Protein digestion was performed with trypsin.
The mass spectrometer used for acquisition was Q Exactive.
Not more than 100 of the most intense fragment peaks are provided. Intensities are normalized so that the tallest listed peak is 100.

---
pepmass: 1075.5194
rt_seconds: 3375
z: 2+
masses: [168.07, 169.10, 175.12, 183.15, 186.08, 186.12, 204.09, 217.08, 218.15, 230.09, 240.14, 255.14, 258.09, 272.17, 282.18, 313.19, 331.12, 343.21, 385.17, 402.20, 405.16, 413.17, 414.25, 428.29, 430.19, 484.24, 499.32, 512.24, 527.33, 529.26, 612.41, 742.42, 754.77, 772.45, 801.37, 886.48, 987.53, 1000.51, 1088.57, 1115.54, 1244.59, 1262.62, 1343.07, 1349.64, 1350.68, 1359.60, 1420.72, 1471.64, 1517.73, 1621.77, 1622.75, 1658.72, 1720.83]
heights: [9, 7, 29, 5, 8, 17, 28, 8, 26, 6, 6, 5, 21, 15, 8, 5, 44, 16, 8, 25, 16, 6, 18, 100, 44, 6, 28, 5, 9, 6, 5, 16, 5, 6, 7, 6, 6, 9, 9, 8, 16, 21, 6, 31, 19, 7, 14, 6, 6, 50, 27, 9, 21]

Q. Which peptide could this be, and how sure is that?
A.
- TDNVVSNASC[+71.0371]TTNC[+57.0215]LAPLAK - 0.90

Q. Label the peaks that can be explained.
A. y4 at 428.29, y15 at 1621.77, b3 at 331.12, b4 at 430.19, y12 at 1349.64, y5 at 499.32, y2 at 218.15, a4 at 402.20, y11 at 1262.62, y16 at 1720.83, y11-H2O at 1244.59, y10 at 1088.57, b2 at 217.08, internal LAP at 282.18, internal AP at 169.10, b8 at 801.37, y8 at 886.48, y7 at 772.45, b4-NH3 at 413.17, b5 at 529.26, y9 at 987.53, internal NVV at 313.19, b5-NH3 at 512.24, y6 at 612.41

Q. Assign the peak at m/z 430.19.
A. Ion b4 is the peak at m/z 430.19: the first 4 residues (TDNV), charge 1+.

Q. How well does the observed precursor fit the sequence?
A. Calculated m/z: 1075.5145; error: +4.6 ppm.

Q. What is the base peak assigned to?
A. That peak, m/z 428.29, is y4: the last 4 residues (PLAK), charge 1+.